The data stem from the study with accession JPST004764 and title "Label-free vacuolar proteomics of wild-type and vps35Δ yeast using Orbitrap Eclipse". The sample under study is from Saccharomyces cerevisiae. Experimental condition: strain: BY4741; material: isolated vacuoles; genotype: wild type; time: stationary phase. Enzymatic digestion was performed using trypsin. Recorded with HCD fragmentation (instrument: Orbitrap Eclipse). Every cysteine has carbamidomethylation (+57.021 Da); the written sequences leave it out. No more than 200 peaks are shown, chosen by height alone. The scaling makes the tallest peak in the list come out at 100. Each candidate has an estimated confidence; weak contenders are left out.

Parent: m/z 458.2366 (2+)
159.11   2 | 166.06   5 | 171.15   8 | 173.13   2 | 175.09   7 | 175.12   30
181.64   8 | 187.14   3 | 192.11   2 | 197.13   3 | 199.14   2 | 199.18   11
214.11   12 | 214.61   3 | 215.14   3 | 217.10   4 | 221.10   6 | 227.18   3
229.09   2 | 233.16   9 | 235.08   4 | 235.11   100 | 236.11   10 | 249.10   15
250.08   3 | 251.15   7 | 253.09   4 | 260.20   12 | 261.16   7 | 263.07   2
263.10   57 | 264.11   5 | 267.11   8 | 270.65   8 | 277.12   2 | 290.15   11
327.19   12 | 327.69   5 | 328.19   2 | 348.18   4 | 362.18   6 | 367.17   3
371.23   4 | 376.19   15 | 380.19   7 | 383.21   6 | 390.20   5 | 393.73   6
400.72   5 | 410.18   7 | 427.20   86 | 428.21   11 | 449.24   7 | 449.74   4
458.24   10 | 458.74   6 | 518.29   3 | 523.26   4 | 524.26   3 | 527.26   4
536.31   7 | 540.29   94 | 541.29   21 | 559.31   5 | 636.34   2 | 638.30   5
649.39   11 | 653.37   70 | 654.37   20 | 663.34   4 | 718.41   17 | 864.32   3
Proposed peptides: {"DFLIHDR": "99%"}
Elemental formula: C41H62N12O12; Monoisotopic mass: 914.4610 Da; Explained intensity: 74%; Protein match: FAS1 domain-containing protein YLR001C (YLR001C, Q07895); Measured neutral mass: 914.459 Da; Residues whose order the peaks leave open: none
Peaks accounted for:
- y1, 175.12
- internal-LI-CO, 199.18
- internal-LI, 227.18
- internal-FL-CO, 233.16
- a2, 235.11
- a2 M+1, 236.11
- internal-IH, 251.15
- internal-HD, 253.09
- internal-FL, 261.16
- b2, 263.10
- b2 M+1, 264.11
- y4 2+, 270.65
- y2, 290.15
- y5 2+, 327.19
- y5 2+ M+1, 327.69
- y5 2+ M+2, 328.19
- b3, 376.19
- y6 2+, 400.72
- y3-NH3, 410.18
- y3, 427.20
- y3 M+1, 428.21
- parent 2+, 458.24
- parent 2+ M+1, 458.74
- y4-NH3, 523.26
- y4-NH3 M+1, 524.26
- y4, 540.29
- y4 M+1, 541.29
- y5-NH3, 636.34
- y5, 653.37
- y5 M+1, 654.37